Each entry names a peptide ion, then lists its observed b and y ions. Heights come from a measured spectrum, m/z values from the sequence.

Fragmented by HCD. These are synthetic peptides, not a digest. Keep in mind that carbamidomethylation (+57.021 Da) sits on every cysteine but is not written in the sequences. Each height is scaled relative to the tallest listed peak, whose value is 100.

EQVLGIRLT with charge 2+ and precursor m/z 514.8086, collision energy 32
120.066(8%) [y1]
258.108(39%) [b2]
357.177(9%) [b3]
389.251(17%) [y3]
502.335(10%) [y4]
559.356(100%) [y5]
672.440(83%) [y6]
771.509(64%) [y7]

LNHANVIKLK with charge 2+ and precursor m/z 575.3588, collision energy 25
147.113(14%) [y1]
228.134(9%) [b2]
260.197(18%) [y2]
365.193(20%) [b3]
388.292(9%) [y3]
436.230(9%) [b4]
445.764(2%) [b8^2]
461.795(100%) [y8^2]
501.376(6%) [y4]
502.306(19%) [b9^2]
518.817(27%) [y9^2]
550.273(3%) [b5]
600.444(3%) [y5]
649.342(11%) [b6]
714.487(14%) [y6]
762.426(19%) [b7]
785.524(30%) [y7]
890.521(8%) [b8]
922.583(18%) [y8]
1003.605(10%) [b9]

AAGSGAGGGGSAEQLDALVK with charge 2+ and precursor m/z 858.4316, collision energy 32
143.081(19%) [b2]
147.113(26%) [y1]
200.103(15%) [b3]
246.181(27%) [y2]
287.135(9%) [b4]
344.156(27%) [b5]
359.265(17%) [y3]
415.194(12%) [b6]
430.302(41%) [y4]
472.215(3%) [b7]
529.237(4%) [b8]
545.329(41%) [y5]
586.258(4%) [b9]
622.828(3%) [y13^2]
643.279(3%) [b10]
651.338(6%) [y14^2]
658.413(20%) [y6]
686.857(3%) [y15^2]
715.368(4%) [y16^2]
758.884(3%) [y17^2]
786.472(26%) [y7]
787.394(4%) [y18^2]
801.349(3%) [b12]
915.515(27%) [y8]
930.391(6%) [b13]
986.552(39%) [y9]
1058.450(6%) [b14]
1073.584(22%) [y10]
1130.605(30%) [y11]
1187.627(41%) [y12]
1244.648(49%) [y13]
1301.670(100%) [y14]
1372.707(20%) [y15]
1429.728(24%) [y16]
1516.760(3%) [y17]

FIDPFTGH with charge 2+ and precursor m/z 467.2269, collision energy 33
156.077(43%) [y1]
213.098(34%) [y2]
261.160(23%) [b2]
279.637(13%) [y5^2]
314.146(51%) [y3]
376.187(11%) [b3]
461.214(26%) [y4]
558.267(100%) [y5]
673.294(47%) [y6]
786.378(5%) [y7]

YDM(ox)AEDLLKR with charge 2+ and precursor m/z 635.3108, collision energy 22
175.119(15%) [y1]
279.098(7%) [b2]
303.214(7%) [y2]
416.298(5%) [y3]
426.133(12%) [b3]
496.266(100%) [y8^2]
497.170(8%) [b4]
529.382(19%) [y4]
553.779(35%) [y9^2]
644.409(18%) [y5]
741.240(14%) [b6]
773.452(22%) [y6]
844.489(24%) [y7]
854.324(6%) [b7]
967.408(6%) [b8]
991.524(9%) [y8]

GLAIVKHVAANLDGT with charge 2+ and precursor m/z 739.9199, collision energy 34
120.066(8%) [y1]
171.113(64%) [b2]
177.087(8%) [y2]
242.150(100%) [b3]
292.114(1%) [y3]
355.234(26%) [b4]
360.232(7%) [b7^2]
405.198(4%) [y4]
409.766(6%) [b8^2]
445.285(10%) [b9^2]
454.302(10%) [b5]
480.803(11%) [b10^2]
537.825(23%) [b11^2]
582.397(2%) [b6]
594.367(8%) [b12^2]
651.880(12%) [b13^2]
719.456(20%) [b7]
818.525(19%) [b8]
889.562(14%) [b9]
897.442(5%) [y9]
960.599(14%) [b10]
1025.537(7%) [y10]
1074.642(10%) [b11]
1124.606(8%) [y11]
1187.726(3%) [b12]
1237.690(2%) [y12]
1302.753(2%) [b13]
1308.727(2%) [y13]

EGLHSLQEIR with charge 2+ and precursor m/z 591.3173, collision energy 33
175.119(19%) [y1]
187.071(10%) [b2]
288.203(47%) [y2]
300.155(1%) [b3]
417.246(8%) [y3]
437.214(14%) [b4]
441.743(75%) [y7^2]
498.285(6%) [y8^2]
524.246(6%) [b5]
526.796(12%) [y9^2]
545.304(19%) [y4]
637.330(3%) [b6]
658.388(29%) [y5]
745.420(100%) [y6]
765.389(3%) [b7]
882.479(23%) [y7]
894.432(6%) [b8]
1007.516(1%) [b9]

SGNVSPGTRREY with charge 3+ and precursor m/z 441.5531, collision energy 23
145.061(21%) [b2]
259.104(15%) [b3]
358.172(5%) [b4]
439.728(24%) [y7^2]
483.244(100%) [y8^2]
532.778(69%) [y9^2]
589.799(87%) [y10^2]
618.310(39%) [y11^2]

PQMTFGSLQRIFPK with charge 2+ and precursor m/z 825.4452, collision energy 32
147.113(14%) [y1]
226.119(100%) [b2]
244.166(69%) [y2]
357.159(29%) [b3]
391.234(11%) [y3]
458.207(8%) [b4]
573.790(18%) [b10^2]
630.332(11%) [b11^2]
660.419(4%) [y5]
712.890(5%) [y12^2]
776.919(9%) [y13^2]
788.478(7%) [y6]
901.562(6%) [y7]
988.594(11%) [y8]
1045.615(45%) [y9]
1146.572(7%) [b10]
1192.684(36%) [y10]
1259.656(8%) [b11]
1293.731(42%) [y11]
1406.725(29%) [b12]
1424.772(45%) [y12]

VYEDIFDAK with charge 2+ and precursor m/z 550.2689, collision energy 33
147.113(11%) [y1]
218.150(39%) [y2]
263.139(30%) [b2]
333.177(32%) [y3]
392.182(2%) [b3]
480.245(43%) [y4]
500.735(3%) [y8^2]
507.209(4%) [b4]
593.329(30%) [y5]
708.356(45%) [y6]
837.399(100%) [y7]
1000.462(48%) [y8]

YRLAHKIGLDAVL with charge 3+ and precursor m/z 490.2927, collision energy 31
132.102(40%) [y1]
231.170(6%) [y2]
320.172(3%) [b2]
385.227(3%) [b6^2]
433.256(2%) [b3]
441.769(2%) [b7^2]
470.280(5%) [b8^2]
504.293(5%) [b4]
526.822(10%) [b9^2]
584.335(17%) [b10^2]
619.854(100%) [b11^2]
641.352(17%) [b5]
669.388(35%) [b12^2]
769.447(4%) [b6]
882.531(2%) [b7]

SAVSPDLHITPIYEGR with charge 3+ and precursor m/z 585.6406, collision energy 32
159.076(86%) [b2]
175.119(4%) [y1]
232.140(22%) [y2]
258.145(27%) [b3]
345.177(9%) [b4]
361.183(6%) [y3]
367.695(13%) [y6^2]
418.219(2%) [y7^2]
524.246(19%) [y4]
543.291(40%) [y9^2]
599.833(25%) [y10^2]
637.330(5%) [y5]
657.346(11%) [y11^2]
697.869(1%) [b13^2]
705.872(84%) [y12^2]
734.383(84%) [y6]
749.388(89%) [y13^2]
798.923(32%) [y14^2]
834.441(3%) [y15^2]
835.431(100%) [y7]
948.515(69%) [y8]
1085.574(33%) [y9]
1198.658(4%) [y10]
1313.685(4%) [y11]
1410.738(2%) [y12]

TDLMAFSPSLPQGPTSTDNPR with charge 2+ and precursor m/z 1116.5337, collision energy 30
175.119(2%) [y1]
217.082(4%) [b2]
272.172(8%) [y2]
330.166(19%) [b3]
386.215(16%) [y3]
461.206(2%) [b4]
501.242(2%) [y4]
532.244(11%) [b5]
585.281(10%) [y11^2]
602.289(2%) [y5]
641.823(1%) [y12^2]
679.312(7%) [b6]
689.321(2%) [y6]
733.865(7%) [y14^2]
766.344(6%) [b7]
777.381(2%) [y15^2]
887.422(7%) [y8]
944.443(16%) [y9]
1072.502(4%) [y10]
1169.555(100%) [y11]
1282.639(5%) [y12]
1369.671(2%) [y13]
1466.723(55%) [y14]
1553.755(24%) [y15]
1700.824(6%) [y16]
1771.861(4%) [y17]

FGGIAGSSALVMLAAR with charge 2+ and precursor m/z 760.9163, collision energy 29
175.119(5%) [y1]
205.097(9%) [b2]
246.156(6%) [y2]
262.119(54%) [b3]
317.193(9%) [y3]
375.203(12%) [b4]
430.277(9%) [y4]
446.240(7%) [b5]
503.261(2%) [b6]
561.318(18%) [y5]
660.386(17%) [y6]
748.362(2%) [b9]
773.470(19%) [y7]
844.507(20%) [y8]
861.446(2%) [b10]
931.539(30%) [y9]
1018.571(23%) [y10]
1075.593(92%) [y11]
1146.630(100%) [y12]
1259.714(2%) [y13]
1316.735(2%) [y14]
1373.757(2%) [y15]